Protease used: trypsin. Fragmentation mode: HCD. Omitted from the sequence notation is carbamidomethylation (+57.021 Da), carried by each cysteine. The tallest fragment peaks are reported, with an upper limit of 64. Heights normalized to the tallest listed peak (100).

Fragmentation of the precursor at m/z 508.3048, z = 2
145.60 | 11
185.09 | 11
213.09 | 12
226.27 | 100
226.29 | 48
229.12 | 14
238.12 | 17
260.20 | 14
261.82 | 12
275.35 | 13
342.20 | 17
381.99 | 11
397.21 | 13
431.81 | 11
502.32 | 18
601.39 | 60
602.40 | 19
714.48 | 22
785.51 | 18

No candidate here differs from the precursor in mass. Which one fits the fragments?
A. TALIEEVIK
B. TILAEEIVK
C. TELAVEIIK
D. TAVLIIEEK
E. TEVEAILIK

The answer is C. A count of matched b and y ions gives 1 for A, 0 for B, 4 for C, 0 for D and 2 for E.

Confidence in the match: confident, 98%
Annotated peaks: b2-H2O = 213.09; y2 = 260.20; int. VEI = 342.20; b4-H2O = 397.21; y4 = 502.32; y5 = 601.39; y7 = 785.51